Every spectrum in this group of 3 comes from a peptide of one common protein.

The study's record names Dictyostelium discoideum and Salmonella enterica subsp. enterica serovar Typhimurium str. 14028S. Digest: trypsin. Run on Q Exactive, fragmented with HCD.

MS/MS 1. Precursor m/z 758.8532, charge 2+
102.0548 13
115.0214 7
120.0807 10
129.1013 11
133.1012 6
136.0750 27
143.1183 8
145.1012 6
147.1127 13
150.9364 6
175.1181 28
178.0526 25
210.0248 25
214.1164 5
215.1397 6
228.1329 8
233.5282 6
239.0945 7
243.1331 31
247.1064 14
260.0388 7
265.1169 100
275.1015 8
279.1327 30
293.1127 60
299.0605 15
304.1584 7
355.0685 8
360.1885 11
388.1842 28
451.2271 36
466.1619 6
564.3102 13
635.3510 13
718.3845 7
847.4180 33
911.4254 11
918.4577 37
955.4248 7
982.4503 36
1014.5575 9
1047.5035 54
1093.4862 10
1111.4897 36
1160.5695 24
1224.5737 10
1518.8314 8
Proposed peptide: EYIEAEM[Oxidation]ALFER [0.99]
Ion assignments:
102.0548 13 a1
115.0214 7 unassigned
120.0807 10 immonium F
129.1013 11 unassigned
133.1012 6 unassigned
136.0750 27 immonium Y
143.1183 8 unassigned
145.1012 6 unassigned
147.1127 13 unassigned
150.9364 6 unassigned
175.1181 28 y1
178.0526 25 unassigned
210.0248 25 unassigned
214.1164 5 unassigned
215.1397 6 IE-CO internal
228.1329 8 unassigned
233.5282 6 unassigned
239.0945 7 unassigned
243.1331 31 IE internal
247.1064 14 unassigned
260.0388 7 unassigned
265.1169 100 a2
275.1015 8 b2-H2O
279.1327 30 unassigned
293.1127 60 b2
299.0605 15 unassigned
304.1584 7 y2
355.0685 8 unassigned
360.1885 11 unassigned
388.1842 28 b3-H2O
451.2271 36 y3
466.1619 6 unassigned
564.3102 13 y4
635.3510 13 y5
718.3845 7 y6-CH4SO
847.4180 33 unassigned
911.4254 11 y7
918.4577 37 y8-CH4SO
955.4248 7 unassigned
982.4503 36 y8
1014.5575 9 unassigned
1047.5035 54 y9-CH4SO
1093.4862 10 y9-H2O
1111.4897 36 y9
1160.5695 24 unassigned
1224.5737 10 y10
1518.8314 8 unassigned

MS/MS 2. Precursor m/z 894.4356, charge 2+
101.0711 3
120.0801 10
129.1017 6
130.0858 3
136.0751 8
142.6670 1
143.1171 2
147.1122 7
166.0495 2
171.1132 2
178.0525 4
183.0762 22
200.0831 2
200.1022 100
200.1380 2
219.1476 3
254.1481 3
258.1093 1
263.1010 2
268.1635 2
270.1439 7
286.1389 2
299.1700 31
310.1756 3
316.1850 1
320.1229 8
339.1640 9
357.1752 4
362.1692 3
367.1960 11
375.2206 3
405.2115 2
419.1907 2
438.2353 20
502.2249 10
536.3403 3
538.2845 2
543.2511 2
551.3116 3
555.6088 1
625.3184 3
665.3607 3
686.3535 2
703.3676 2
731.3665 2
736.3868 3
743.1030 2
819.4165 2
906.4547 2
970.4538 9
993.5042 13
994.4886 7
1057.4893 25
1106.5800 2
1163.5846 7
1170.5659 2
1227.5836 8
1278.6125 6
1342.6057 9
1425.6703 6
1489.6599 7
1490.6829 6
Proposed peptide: AQVFDGLSSM[Oxidation]ANIAGYK [0.99]
Ion assignments:
101.0711 3 immonium Q
120.0801 10 immonium F
129.1017 6 y1-H2O
130.0858 3 y1-NH3
136.0751 8 immonium Y
142.6670 1 unassigned
143.1171 2 GL-CO internal
147.1122 7 y1
166.0495 2 unassigned
171.1132 2 GL internal
178.0525 4 unassigned
183.0762 22 b2-NH3
200.0831 2 unassigned
200.1022 100 b2
200.1380 2 unassigned
219.1476 3 unassigned
254.1481 3 unassigned
258.1093 1 unassigned
263.1010 2 FD internal
268.1635 2 unassigned
270.1439 7 unassigned
286.1389 2 DGL internal
299.1700 31 b3
310.1756 3 y2
316.1850 1 unassigned
320.1229 8 FDG internal
339.1640 9 unassigned
357.1752 4 unassigned
362.1692 3 VFD internal
367.1960 11 y3
375.2206 3 unassigned
405.2115 2 IAGY internal
419.1907 2 VFDG internal
438.2353 20 y4
502.2249 10 unassigned
536.3403 3 unassigned
538.2845 2 unassigned
543.2511 2 b5-H2O
551.3116 3 y5
555.6088 1 unassigned
625.3184 3 unassigned
665.3607 3 y6
686.3535 2 unassigned
703.3676 2 a7
731.3665 2 b7
736.3868 3 y7
743.1030 2 unassigned
819.4165 2 unassigned
906.4547 2 y9-CH4SO
970.4538 9 y9
993.5042 13 unassigned
994.4886 7 unassigned
1057.4893 25 y10
1106.5800 2 y11-CH4SO
1163.5846 7 unassigned
1170.5659 2 y11
1227.5836 8 y12
1278.6125 6 unassigned
1342.6057 9 y13
1425.6703 6 unassigned
1489.6599 7 y14
1490.6829 6 unassigned

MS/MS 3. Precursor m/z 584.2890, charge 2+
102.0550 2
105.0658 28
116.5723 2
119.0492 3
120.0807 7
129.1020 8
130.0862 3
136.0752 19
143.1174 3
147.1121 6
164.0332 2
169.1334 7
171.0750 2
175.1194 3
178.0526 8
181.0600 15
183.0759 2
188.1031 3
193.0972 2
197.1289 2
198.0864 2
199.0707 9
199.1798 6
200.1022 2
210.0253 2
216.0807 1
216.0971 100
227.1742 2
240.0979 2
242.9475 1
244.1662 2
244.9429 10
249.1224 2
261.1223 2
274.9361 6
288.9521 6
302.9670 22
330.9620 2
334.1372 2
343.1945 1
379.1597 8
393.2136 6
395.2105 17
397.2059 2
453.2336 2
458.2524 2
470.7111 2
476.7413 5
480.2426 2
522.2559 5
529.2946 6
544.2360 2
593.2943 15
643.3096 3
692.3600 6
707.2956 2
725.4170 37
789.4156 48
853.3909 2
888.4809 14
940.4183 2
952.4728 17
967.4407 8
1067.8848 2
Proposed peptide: SQYPVAEM[Oxidation]VK [0.99]
Ion assignments:
102.0550 2 immonium E
105.0658 28 unassigned
116.5723 2 unassigned
119.0492 3 unassigned
120.0807 7 unassigned
129.1020 8 y1-H2O
130.0862 3 y1-NH3
136.0752 19 immonium Y
143.1174 3 unassigned
147.1121 6 y1
164.0332 2 unassigned
169.1334 7 PV-CO internal
171.0750 2 unassigned
175.1194 3 unassigned
178.0526 8 unassigned
181.0600 15 unassigned
183.0759 2 unassigned
188.1031 3 a2
193.0972 2 unassigned
197.1289 2 PV internal
198.0864 2 b2-H2O
199.0707 9 b2-NH3
199.1798 6 unassigned
200.1022 2 unassigned
210.0253 2 unassigned
216.0807 1 unassigned
216.0971 100 b2
227.1742 2 unassigned
240.0979 2 unassigned
242.9475 1 unassigned
244.1662 2 unassigned
244.9429 10 unassigned
249.1224 2 unassigned
261.1223 2 YP internal
274.9361 6 unassigned
288.9521 6 unassigned
302.9670 22 unassigned
330.9620 2 unassigned
334.1372 2 unassigned
343.1945 1 unassigned
379.1597 8 b3
393.2136 6 y3
395.2105 17 y7 2+
397.2059 2 PVAE internal
453.2336 2 unassigned
458.2524 2 unassigned
470.7111 2 unassigned
476.7413 5 y8 2+
480.2426 2 unassigned
522.2559 5 y4
529.2946 6 y5-CH4SO
544.2360 2 unassigned
593.2943 15 y5
643.3096 3 PVAEM[Oxidation]V internal
692.3600 6 y6
707.2956 2 unassigned
725.4170 37 y7-CH4SO
789.4156 48 y7
853.3909 2 unassigned
888.4809 14 y8-CH4SO
940.4183 2 unassigned
952.4728 17 y8
967.4407 8 unassigned
1067.8848 2 unassigned

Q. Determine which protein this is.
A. NAD(P) transhydrogenase, mitochondrial (DDB_G0269046, Q55F30, Dictyostelium discoideum).

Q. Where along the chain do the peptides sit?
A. AQVFDGLSSMANIAGYK (262-278), EYIEAEMALFER (371-382), SQYPVAEMVK (1014-1023).

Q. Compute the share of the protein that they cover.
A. Covered: 39 of 1163 residues = 3%.